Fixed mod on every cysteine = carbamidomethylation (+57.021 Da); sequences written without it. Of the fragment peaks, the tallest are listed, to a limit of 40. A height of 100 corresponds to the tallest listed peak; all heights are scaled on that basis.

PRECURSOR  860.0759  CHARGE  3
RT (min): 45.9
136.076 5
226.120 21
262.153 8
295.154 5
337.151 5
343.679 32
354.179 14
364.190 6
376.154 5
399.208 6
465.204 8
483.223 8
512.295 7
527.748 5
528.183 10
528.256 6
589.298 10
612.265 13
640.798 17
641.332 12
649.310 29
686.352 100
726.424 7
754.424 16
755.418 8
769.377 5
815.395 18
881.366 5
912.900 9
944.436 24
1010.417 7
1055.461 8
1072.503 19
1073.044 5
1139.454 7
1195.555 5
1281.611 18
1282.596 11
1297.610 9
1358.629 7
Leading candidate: LIGPMLEPGDEEPQQEEPPTESR
Assignment confidence: 90%
Modifications: none
Share of listed intensity explained: 78%
Bonds covered: 9 of 22
Protein match: X antigen family member 3 (XAGE3, Q8WTP9)
Location: 22-44
Precursor neutral mass: 2577.206 Da
Fragment ions: y6 (686.352); y6^2+ (343.679); y11^2+ (649.310); y8 (944.436); int. PQ (226.120); y9 (1072.503); b12 (1281.611); y7 (815.395); y11-NH3^2+ (640.798); b7 (754.424); int. PQQ (354.179); int. PQQEE (612.265); y5 (589.298); y11 (1297.610); y16^2+ (912.900); y9-NH3 (1055.461); y2 (262.153); int. EPQQ (483.223); a7 (726.424); b5 (512.295); int. IGPM (399.208); y5^2+ (295.154); y9-H2O^2+ (527.748)

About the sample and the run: Sample organism: Homo sapiens. Fragmentation technique: HCD.